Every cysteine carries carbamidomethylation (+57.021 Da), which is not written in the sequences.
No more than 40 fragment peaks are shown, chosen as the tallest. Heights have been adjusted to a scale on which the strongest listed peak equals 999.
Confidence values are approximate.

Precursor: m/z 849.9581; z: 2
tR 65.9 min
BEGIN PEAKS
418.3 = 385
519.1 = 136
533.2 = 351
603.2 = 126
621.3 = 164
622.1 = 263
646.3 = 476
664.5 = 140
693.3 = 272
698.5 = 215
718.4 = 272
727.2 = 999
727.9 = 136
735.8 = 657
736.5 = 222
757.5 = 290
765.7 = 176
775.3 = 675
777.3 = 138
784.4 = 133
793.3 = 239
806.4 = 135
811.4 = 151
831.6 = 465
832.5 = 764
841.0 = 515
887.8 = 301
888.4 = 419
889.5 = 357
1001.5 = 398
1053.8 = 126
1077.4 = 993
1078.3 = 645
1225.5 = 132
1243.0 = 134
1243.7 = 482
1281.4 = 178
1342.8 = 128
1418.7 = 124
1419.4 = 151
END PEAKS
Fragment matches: y3 +HQK[Label:13C(6)] = 418.3, y4 +D = 533.2, y5 +L = 646.3, y6 +E = 775.3, y7 +L = 888.4, y8 +L = 1001.5, y10 +NQ = 1243.7, y11 +V = 1342.8, y12^2+ +Q = 735.8, b6 = 698.5, b7 +L = 811.4, b12 = 1418.7, y13-H2O^2+ = 784.4, b7-H2O or y13^2+ = 793.3, precursor-H2O^2+ = 841.0
Assignment: IDQVNQLLELDHQK[Label:13C(6)] (prob. 0.99)
Molecular formula: C67[13C]6H121N21O25
Monoisotopic mass: 1697.9044 Da
Error: -1.6 ppm
Share of listed intensity explained: 41%
Bond coverage: 10 of 13
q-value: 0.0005
Protein match: COP9 signalosome complex subunit 2 (Cops2, P61202)
Residues: 402-415
Species: Mus musculus
Neutral mass: 1697.902 Da

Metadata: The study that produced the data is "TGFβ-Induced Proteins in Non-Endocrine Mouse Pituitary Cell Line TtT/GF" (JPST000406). Organism of origin: Mus musculus. Conditions of this sample: strain: TtT/GF; material: cultured cells; silac mix: vehicle (light) and TGFβ (heavy); fraction: fraction 4. Peptides were produced with trypsin as the protease. MS used: LTQ Orbitrap. Low-resolution MS/MS; allow 0.5 m/z on fragment masses.